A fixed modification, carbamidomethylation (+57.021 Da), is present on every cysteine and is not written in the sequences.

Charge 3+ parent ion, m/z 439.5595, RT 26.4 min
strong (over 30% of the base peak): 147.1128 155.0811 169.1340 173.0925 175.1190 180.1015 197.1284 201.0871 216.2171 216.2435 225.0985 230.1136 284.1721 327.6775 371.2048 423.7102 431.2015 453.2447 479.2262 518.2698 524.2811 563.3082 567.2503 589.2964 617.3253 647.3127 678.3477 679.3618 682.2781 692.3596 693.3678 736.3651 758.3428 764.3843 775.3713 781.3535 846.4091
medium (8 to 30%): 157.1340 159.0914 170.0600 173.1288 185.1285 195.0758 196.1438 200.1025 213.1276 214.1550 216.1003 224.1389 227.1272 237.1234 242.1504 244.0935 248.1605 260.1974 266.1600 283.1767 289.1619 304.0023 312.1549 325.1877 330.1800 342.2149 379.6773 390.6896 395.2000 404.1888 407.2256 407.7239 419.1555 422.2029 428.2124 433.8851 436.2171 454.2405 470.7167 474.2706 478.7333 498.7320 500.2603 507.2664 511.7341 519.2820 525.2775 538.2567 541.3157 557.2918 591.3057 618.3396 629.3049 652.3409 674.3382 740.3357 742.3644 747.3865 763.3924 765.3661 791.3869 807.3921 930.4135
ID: QLTQAQEFSHK, very strong
Mods: none | Formula: C57H89N17O19 | Calculated mass: 1315.6521 Da | Precursor error: +3.5 ppm | Bond coverage: 8 of 10 | Neutral mass: 1315.657 Da | Residues whose order the peaks leave open: Q1-L2, T3-Q4
Marked peaks: 147.11 (y1); 214.16 (a2); 224.14 (b2-H2O); 242.15 (b2); 266.16 (y2-H2O); 284.17 (y2); 325.19 (b3-H2O); 371.20 (y3); 379.68 (y6-NH3^2); 423.71 (y7^2); 433.89 (p-NH3^3); 453.24 (b4-H2O); 478.73 (y8-H2O^2); 479.23 (y8-NH3^2); 500.26 (y4-H2O); 518.27 (y4); 524.28 (b5-H2O); 538.26 (y9^2); 629.30 (y5-H2O); 647.31 (y5); 652.34 (b6-H2O); 758.34 (y6-NH3); 775.37 (y6); 846.41 (y7)

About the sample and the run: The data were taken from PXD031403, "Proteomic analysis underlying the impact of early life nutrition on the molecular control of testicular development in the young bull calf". The sample was obtained from Bos taurus. Conditions of this sample: material: testes parenchyma. Digestion was done with trypsin. Note that the data were acquired on Q Exactive with HCD fragmentation.